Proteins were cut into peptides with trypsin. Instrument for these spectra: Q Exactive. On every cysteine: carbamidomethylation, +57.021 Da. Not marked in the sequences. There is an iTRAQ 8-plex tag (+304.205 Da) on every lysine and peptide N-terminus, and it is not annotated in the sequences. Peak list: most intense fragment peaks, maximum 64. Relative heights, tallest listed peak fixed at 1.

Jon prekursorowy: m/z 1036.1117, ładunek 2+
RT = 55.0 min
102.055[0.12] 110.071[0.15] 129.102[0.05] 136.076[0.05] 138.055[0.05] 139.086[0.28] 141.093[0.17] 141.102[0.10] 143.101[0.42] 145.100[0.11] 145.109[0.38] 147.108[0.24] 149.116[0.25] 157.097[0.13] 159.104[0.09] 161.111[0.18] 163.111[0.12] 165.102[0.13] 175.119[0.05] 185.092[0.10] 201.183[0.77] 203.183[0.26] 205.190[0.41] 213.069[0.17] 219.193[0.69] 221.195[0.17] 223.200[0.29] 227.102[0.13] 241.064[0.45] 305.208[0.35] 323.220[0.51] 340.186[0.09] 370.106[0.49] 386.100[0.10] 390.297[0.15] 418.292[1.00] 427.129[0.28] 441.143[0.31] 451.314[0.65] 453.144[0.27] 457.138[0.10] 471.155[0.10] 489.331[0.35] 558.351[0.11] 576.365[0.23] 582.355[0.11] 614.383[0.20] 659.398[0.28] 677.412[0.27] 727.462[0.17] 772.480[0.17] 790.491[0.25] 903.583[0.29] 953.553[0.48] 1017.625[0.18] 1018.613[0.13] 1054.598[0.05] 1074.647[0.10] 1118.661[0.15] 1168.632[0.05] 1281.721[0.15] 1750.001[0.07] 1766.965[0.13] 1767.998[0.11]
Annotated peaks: 102.055: immonium E; 136.076: immonium Y; 305.208: cleaved tag; 340.186: int PEL; 390.297: a_1; 418.292: b_1; 451.314: y_1; 489.331: b_2; 558.351: b_3-H2O; 576.365: b_3; 614.383: y_2; 659.398: b_4-H2O; 677.412: b_4; 727.462: y_3; 772.480: b_5-H2O; 790.491: b_5; 903.583: b_6; 953.553: y_5; 1017.625: b_7; 1054.598: y_6; 1118.661: b_8; 1168.632: y_7; 1281.721: y_8
Peptide call: IASTILNTPELYK
ID confidence: confident, 99%
Molecular formula: C81[13C]14H159N21[15N]2O27; Theoretical neutral mass: 2070.2186 Da; Precursor error: -4.7 ppm; Cleavages seen: 11 of 12; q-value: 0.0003; Protein: Aspartate aminotransferase (GOT2, A0A7R5U4W7); Observed mass: 2070.209 Da; Stretches of unproven order: P9-E10